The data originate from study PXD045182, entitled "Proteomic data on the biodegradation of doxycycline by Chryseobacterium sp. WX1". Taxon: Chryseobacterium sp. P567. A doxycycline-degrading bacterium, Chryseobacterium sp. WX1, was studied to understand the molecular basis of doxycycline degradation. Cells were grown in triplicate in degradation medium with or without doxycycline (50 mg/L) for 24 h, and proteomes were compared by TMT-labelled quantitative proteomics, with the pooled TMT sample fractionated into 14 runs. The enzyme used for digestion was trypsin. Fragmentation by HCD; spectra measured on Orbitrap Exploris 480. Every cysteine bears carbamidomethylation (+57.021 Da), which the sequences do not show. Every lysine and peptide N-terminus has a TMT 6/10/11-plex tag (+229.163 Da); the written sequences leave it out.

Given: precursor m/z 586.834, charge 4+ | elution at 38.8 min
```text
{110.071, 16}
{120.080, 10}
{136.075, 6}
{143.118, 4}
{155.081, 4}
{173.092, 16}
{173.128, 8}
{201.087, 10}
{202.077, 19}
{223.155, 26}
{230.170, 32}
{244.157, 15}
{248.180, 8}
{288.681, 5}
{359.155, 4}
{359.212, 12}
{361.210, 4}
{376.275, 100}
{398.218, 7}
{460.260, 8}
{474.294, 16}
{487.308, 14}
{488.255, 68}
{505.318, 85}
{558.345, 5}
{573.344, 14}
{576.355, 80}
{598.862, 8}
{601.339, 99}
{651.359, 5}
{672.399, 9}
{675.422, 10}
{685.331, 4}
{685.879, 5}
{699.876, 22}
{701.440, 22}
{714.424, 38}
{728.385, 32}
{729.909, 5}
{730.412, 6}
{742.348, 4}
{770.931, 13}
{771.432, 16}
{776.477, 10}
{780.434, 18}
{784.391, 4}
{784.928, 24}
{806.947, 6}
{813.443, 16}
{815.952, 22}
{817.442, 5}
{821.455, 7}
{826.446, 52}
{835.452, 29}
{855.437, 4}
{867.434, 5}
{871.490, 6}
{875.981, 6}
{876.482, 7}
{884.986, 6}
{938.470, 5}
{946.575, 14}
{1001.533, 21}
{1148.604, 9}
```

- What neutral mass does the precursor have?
  From (m/z − 1.00728) × 4 we get 2343.307 Da.

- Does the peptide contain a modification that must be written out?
  No modification to report.

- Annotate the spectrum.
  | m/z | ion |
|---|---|
| 601.339 | b3 |
| 488.255 | b2 |
| 714.424 | b4 |
| 728.385 | b11 2+ |
| 230.170 | tag ion |
| 815.952 | y13 2+ |
| 1001.533 | b7 |
| 780.434 | y12 2+ |
| 110.071 | immonium H |
| 771.432 | y12-H2O 2+ |
| 573.344 | a3 |
| 359.212 | b1 |
| 120.080 | immonium F |
| 1148.604 | b8 |
| 672.399 | y10 2+ |
| 598.862 | y9 2+ |
| 460.260 | a2 |
| 730.412 | y11 2+ M+1 |
| 806.947 | y13-H2O 2+ |
| 558.345 | internal-AEK |
| 729.909 | y11 2+ |

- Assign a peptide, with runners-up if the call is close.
  EELLATDFHGITVAEKL - high, 90%; alternatively EELLATDFHIGTVAEKL - very low, 5%
The peaks leave doubt about the order of one residue pair.

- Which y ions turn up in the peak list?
  y9, y10, y11, y12 and y13.

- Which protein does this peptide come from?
  Elongation factor Ts (tsf, A0AAJ1VJC8, Chryseobacterium gambrini), residues 110 to 126 (shared; other genes: 1).

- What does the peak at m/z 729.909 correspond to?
  Identity of m/z 729.909: y11 2+ - the last 11 residues (DFHGITVAEKL), charge 2+.